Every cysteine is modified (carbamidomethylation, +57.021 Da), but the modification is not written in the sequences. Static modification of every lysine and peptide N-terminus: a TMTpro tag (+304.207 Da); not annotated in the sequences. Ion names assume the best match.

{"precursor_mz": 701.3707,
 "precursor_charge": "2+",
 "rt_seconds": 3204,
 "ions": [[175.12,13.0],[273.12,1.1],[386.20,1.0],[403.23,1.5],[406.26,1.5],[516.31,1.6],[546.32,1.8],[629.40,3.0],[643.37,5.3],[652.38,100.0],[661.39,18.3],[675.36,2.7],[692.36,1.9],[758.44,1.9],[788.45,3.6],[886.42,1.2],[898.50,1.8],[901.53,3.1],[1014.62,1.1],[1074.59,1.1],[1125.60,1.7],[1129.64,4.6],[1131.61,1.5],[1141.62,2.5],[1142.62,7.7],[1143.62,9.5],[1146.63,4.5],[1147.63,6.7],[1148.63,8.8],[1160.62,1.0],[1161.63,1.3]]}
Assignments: y1 +R at 175.12, y3 +LD at 403.23, y4 +L at 516.31, y5 +L at 629.40, y6 +E at 758.44, b1 +T at 406.26, b5 at 886.42, y2-NH3 at 273.12, y3-NH3 at 386.20, y8-H3PO4 at 898.50, b3-H3PO4 at 546.32, b4-H3PO4 at 675.36, b5-H3PO4 at 788.45, b6-H3PO4 at 901.53, b7-H3PO4 at 1014.62, b8-H3PO4 at 1129.64, parent-H3PO4++ at 652.38, parent-H2O++ at 692.36
Interpretation: TAS[Phospho]ELLLDR [98%]
Modified residues: phosphorylation on S3
Chemical formula: C51[13C]7H102N13[15N]2O22P
Theoretical neutral mass: 1400.7237 Da
Precursor mass error: +2.2 ppm
Cleavages seen: 6 of 8
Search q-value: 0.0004
Source protein: Piezo-type mechanosensitive ion channel component 1 (PIEZO1, Q92508)
Measured neutral mass: 1400.727 Da

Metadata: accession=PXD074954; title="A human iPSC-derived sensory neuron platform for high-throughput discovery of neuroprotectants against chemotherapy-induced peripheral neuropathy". Source species: Homo sapiens. Protease used: trypsin. These are HCD spectra acquired on Orbitrap Ascend.